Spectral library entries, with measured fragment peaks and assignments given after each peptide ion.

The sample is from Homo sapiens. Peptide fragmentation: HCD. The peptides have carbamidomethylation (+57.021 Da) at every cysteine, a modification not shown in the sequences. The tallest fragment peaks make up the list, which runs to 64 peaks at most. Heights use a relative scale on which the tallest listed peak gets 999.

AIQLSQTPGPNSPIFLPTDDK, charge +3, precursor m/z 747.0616
110.0722 61
119.0500 49
120.0817 625 imm(F)
129.0667 51
129.1031 296 y1-H2O
130.0870 52 y1-NH3
136.0765 749
147.1138 110 y1
155.0820 57
157.1345 245 a2
159.0925 100
171.1137 50
175.1200 162
183.1501 250
185.0934 50
185.1297 164 b2
186.0921 206
197.1298 160
207.1145 134
211.1456 152
212.1040 185
213.0883 144
214.1562 93
215.1406 93
216.0989 59
225.1257 50
226.1210 113
233.1310 84
233.1665 130
235.1199 53
242.1516 60
243.1355 97
249.1253 235
262.1406 215 y2
277.1195 299
280.1679 48
284.0108 189
299.1378 57 int. PNS
313.0273 153
313.1892 427 b3
314.1372 96 int. PTD
358.2137 99 int. PIF
366.1819 120 int. PGPN
376.1535 190
377.1689 121 y3
429.1655 148 int. PTDD
453.2146 115 int. PGPNS
487.1799 59
557.2585 171 y5-H2O
575.2711 999 y5
586.2525 219
635.4180 113
688.3589 177 y6
694.3554 102
701.2802 134
756.4290 117
807.4421 50
835.4272 223 y7
864.3423 133
868.5013 49
948.5071 56 y8
949.5186 58 y8 isotope
961.3978 161
1045.5582 248 y9
Probability correct: 99%

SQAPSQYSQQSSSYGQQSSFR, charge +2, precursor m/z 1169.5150
101.0708 74 imm(Q)
105.0657 100
138.0544 68
175.1181 209 y1
202.1177 40
216.0970 421 b2
287.1335 324 b3
295.1382 171 int. PSQ-H2O
313.1487 307 int. PSQ
322.1857 66 y2
384.1853 130 b4
409.2179 188 y3
448.2177 81
476.2105 187 int. PSQY
496.2505 324 y4
546.2269 42
547.2427 76
563.2419 93 int. PSQYS
581.2648 84 b6-H2O
582.2488 43 b6-NH3
599.2714 100 b6
624.3058 306 y5
691.2941 99
744.3259 131 b7-H2O
752.3624 97 y6
762.3394 247 b7
809.3852 535 y7
819.3513 80
849.3661 38 b8
890.3914 73
917.4670 65
934.8989 41
972.4471 270 y8
977.4156 96 b9
1009.4344 72
1017.4421 112 y18-H2O^2+
1017.9435 283 y18-NH3^2+
1018.9337 123
1026.4554 999 y18^2+
1052.9430 42
1053.4523 126 y19-NH3^2+
1059.4835 382 y9
1061.9730 387 y19^2+
1063.4581 104
1105.4684 117 b10
1146.5112 394 y10
1151.9875 36
1160.9880 70 precursor-NH3^2+
1161.5044 106
1233.5439 606 y11
1235.5358 118
1344.5647 77 y12-NH3
1361.5951 399 y12
1363.5901 125
1472.6127 87 y13-NH3
1489.6637 210 y13
1559.6503 79 y14-NH3
1576.6882 684 y14
1739.7456 269 y15
1741.7213 84
1868.8016 41
1954.8145 65 y17
2051.8286 99
2328.0815 77
Probability correct: 99%

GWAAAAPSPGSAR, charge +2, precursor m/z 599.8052
115.0876 13 int. AA-CO
120.0815 23
129.1031 15
130.0658 45
132.0815 35
143.0821 28 int. AA
159.0924 45 imm(W)
169.0979 16 int. AP
175.1199 24 y1
185.0928 12 int. PS
187.0875 35
198.0882 63
204.1349 11
214.1195 55 int. AAA
216.1140 84 a2
244.1092 259 b2
270.1251 28
271.1410 26
284.0099 14
284.1401 27
285.1583 33 int. AAAA
297.1576 11
314.1824 12
315.0413 13
315.1465 266 b3
336.1785 47 y7^2+
341.1617 62
342.1799 41
355.1764 26
358.1895 24 a4
371.6956 12 y8^2+
386.1839 111 b4
412.1995 80
426.2164 27
429.2267 92 a5
454.9756 44
457.2214 127 b5
470.2353 27 y5-NH3
479.9794 16
483.2369 58
487.2658 48 y5
496.9911 11
500.2635 104 a6
510.2500 12 b6-H2O
516.7839 12
528.2593 110 b6
574.2983 30 y6
590.7993 13 precursor-H2O^2+
653.3351 21 y7-H2O
654.3240 22 y7-NH3
671.3500 999 y7
742.3870 378 y8
744.3801 14
813.4252 364 y9
884.4620 221 y10
955.4984 181 y11
Probability correct: 99%